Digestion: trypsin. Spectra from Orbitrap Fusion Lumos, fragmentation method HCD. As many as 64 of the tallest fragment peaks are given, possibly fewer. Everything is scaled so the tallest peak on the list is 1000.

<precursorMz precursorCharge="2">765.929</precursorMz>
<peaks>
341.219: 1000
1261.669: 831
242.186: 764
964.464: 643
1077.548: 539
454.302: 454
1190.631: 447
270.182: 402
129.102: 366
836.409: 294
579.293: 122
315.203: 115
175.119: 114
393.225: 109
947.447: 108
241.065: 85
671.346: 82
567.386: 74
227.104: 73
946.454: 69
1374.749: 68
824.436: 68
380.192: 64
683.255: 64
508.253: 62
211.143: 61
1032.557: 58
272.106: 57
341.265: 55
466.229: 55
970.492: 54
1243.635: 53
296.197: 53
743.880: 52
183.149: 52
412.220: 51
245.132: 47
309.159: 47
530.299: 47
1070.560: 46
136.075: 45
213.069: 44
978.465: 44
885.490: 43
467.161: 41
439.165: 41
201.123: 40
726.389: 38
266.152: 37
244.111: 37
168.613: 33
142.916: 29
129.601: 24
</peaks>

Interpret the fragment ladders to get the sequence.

Precursor record: m/z 765.929 | charge 2+ | neutral mass 1529.843 Da.

y-ion ladder, read starting at the C-terminus, from H2O plus a proton (19.018):
y1 175.119: +156.101 = R
y3 393.225: +218.106 = possibly A + F
y4 508.253: +115.028 = D
y5 579.293: +71.040 = A
y7 836.409: +257.116 = possibly A + W, or E + Q
y8 964.464: +128.055 = Q
y9 1077.548: +113.084 = L/I
y10 1190.631: +113.083 = L/I
y11 1261.669: +71.038 = A
y12 1374.749: +113.080 = L/I
How far from the last y ion to MH+? 156.10 = V with the terminal +57.02

b fragments, read from the N-terminus, starting with one proton (1.007):
b2 270.182: +269.175 = possibly L/I + R
b3 341.219: +71.037 = A
b4 454.302: +113.083 = L/I
b5 567.386: +113.084 = L/I

Putting the steps together: (cam)-VLALLQ{257.116}AD{218.106}R. This is not a full sequence. Leu and Ile weigh the same, so both are written L.

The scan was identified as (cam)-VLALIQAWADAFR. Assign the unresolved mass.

257.116 = AW (calculated 257.116)
218.106 = AF (calculated 218.106)
Peptide mass: 1529.835 Da (calculated).

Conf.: very likely
Peak identities: 129.102: a1+, 175.119: y1+, 242.186: a2+, 270.182: b2+, 341.219: b3+, 393.225: y3+, 454.302: b4+, 508.253: y4+, 567.386: b5+, 579.293: y5+, 836.409: y7+, 946.454: y8-H2O+, 964.464: y8+, 1077.548: y9+, 1190.631: y10+, 1261.669: y11+, 1374.749: y12+